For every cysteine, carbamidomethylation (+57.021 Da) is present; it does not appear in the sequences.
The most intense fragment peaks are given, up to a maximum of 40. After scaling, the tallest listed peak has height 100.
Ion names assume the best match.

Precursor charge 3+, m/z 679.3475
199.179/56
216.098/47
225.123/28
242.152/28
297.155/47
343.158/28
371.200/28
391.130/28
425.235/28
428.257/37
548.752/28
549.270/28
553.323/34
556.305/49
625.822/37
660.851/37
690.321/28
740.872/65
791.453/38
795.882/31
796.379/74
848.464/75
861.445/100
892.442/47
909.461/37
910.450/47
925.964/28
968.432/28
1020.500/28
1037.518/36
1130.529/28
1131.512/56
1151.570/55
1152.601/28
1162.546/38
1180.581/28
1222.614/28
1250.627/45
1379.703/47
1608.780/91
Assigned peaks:
y4+ 553.323
y7+ +NQN 909.461
y8+ +Q 1037.518
y9+ +N 1151.570
y10+ +V 1250.627
y10++ 625.822
y11+ +E 1379.703
y12++ +T 740.872
y13+ +Q 1608.780
y14++ +L 861.445
b4+ 428.257
b5+ +Q 556.305
y7-NH3+ 892.442
y8-NH3+ 1020.500
y13-H2O++ 795.882
y13-NH3++ 796.379
b3-H2O+ 297.155
internal-SQ 216.098
internal-QL 242.152
Candidate: VSQLQTEVNQNQNHLQR [99%]
Theoretical neutral mass: 2035.0195 Da; Mass error: +0.6 ppm; Share of listed intensity explained: 56%; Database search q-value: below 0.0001; Stretches of unproven order: V1-Q3, N11-N13, H14-R17

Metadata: Taxonomy: Sus scrofa domesticus. Conditions of this sample: material: spermatozoa. The protein sample was treated with trypsin for digestion. Mass spectrometer used: TripleTOF 5600.